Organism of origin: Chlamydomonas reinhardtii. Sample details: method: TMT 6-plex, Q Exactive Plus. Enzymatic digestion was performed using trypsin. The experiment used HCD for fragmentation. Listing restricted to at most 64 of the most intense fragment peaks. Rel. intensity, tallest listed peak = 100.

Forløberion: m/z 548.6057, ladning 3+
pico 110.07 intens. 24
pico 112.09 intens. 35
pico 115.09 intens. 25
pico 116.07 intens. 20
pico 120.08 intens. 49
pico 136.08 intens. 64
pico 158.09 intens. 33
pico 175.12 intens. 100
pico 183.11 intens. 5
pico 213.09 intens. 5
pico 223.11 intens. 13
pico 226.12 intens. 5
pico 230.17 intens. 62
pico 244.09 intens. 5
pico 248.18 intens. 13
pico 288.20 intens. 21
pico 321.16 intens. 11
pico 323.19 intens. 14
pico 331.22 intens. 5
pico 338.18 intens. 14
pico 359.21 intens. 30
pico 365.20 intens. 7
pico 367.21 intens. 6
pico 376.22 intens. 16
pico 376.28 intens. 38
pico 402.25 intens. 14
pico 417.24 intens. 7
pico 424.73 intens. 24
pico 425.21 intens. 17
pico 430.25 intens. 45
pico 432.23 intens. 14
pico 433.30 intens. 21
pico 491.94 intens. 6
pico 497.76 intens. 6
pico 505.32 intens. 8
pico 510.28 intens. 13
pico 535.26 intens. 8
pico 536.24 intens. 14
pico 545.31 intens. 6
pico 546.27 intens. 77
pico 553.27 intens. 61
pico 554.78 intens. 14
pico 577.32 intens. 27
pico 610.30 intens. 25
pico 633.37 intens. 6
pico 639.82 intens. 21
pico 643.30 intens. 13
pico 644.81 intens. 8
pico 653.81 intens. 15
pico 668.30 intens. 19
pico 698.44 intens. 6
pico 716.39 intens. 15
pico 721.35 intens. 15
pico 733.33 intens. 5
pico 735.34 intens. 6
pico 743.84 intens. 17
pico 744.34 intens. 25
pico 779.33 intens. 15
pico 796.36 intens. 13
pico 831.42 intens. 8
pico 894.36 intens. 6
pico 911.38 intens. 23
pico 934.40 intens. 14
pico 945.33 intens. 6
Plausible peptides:
  [TMT6plex]-EAFRDQDQSYR, confident, 99%
Modifications: a TMT 6/10/11-plex tag on the N-terminus | Cleavages seen: 10 of 10 | Organism: Chlamydomonas reinhardtii | Neutral mass: 1642.795 Da | Stretches of unproven order: none
Fragment ions:
112.09	imm R-NH3
120.08	imm F
136.08	imm Y
158.09	y1-NH3
175.12	y1
230.17	intact tag
244.09	int(DQ)
321.16	y2-NH3
331.22	a1
338.18	y2
359.21	b1
367.21	b4^2+
402.25	a2
424.73	b5^2+
425.21	y3
430.25	b2
535.26	y4-H2O
536.24	y4-NH3
546.27	b7^2+
553.27	y4
577.32	b3
610.30	b8^2+
643.30	y10^2+
644.81	b9-H2O^2+
653.81	b9^2+
668.30	y5
716.39	b4-NH3
735.34	b10^2+
779.33	y6-NH3
796.36	y6
831.42	b5-NH3
894.36	y7-NH3
911.38	y7